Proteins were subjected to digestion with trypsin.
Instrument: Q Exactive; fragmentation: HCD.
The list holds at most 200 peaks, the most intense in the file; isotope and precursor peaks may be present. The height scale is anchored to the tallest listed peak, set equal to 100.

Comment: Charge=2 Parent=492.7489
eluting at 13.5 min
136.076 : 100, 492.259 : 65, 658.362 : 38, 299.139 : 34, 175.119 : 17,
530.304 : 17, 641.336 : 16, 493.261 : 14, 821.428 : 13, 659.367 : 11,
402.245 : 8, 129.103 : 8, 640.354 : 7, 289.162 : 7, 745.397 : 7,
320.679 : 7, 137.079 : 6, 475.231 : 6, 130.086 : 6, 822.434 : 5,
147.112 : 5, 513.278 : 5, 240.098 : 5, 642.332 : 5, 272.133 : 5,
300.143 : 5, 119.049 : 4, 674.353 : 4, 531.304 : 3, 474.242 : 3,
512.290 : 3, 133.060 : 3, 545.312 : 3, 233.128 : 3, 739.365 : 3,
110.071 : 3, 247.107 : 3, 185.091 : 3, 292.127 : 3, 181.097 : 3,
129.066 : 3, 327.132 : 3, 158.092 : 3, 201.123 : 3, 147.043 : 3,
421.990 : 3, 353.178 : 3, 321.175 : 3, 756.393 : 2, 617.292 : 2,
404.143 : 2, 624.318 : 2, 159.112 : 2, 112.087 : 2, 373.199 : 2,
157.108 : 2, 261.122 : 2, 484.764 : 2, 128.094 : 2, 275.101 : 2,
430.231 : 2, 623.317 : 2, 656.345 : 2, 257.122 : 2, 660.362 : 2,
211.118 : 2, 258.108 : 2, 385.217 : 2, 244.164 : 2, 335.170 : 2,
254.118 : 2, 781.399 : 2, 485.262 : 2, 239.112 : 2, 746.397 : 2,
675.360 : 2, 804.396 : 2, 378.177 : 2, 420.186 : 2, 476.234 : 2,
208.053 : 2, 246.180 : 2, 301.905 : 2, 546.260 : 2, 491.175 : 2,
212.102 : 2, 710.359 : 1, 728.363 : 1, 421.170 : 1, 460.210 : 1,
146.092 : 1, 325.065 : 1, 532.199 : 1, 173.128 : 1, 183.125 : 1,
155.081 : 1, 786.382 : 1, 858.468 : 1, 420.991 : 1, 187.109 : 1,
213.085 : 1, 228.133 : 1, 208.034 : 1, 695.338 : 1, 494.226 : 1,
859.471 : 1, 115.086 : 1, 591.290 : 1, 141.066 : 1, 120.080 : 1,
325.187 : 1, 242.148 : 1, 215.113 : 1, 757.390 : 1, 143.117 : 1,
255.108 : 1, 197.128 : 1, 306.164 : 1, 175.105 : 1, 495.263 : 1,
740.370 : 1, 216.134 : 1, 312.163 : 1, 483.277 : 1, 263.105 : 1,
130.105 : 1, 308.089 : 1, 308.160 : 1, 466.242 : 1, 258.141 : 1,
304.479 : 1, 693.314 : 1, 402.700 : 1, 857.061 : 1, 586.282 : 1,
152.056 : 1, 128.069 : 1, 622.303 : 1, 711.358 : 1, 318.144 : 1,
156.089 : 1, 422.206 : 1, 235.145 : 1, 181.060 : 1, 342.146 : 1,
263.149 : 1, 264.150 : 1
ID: YYQQLNR
Chance of being right: 0.99
Lower-ranked matches: -
PTMs: none; Elemental formula: C44H65N13O13; Precursor error: +0.8 ppm; Explained intensity: 51%; Backbone bonds with an ion: 6 of 6; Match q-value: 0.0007; Stretches of unproven order: none
Fragment matches: 112.087 = Imm-R-NH3, 136.076 = Imm-Y, 137.079 = Imm-Y 13C, 157.108 = y1-H2O, 158.092 = y1-NH3, 175.119 = y1, 228.133 = int LN, 242.148 = int QL, 257.122 = int QQ, 272.133 = y2-NH3, 289.162 = y2, 292.127 = int YQ, 299.139 = a2, 300.143 = a2 13C, 321.175 = y5-NH3++, 327.132 = b2, 385.217 = y3-NH3, 402.245 = y3, 402.700 = y6-NH3++, 420.186 = int YQQ, 512.290 = y4-H2O, 513.278 = y4-NH3, 530.304 = y4, 531.304 = y4 13C, 641.336 = y5-NH3, 658.362 = y5, 659.367 = y5 13C, 804.396 = y6-NH3, 821.428 = y6, 822.434 = y6 13C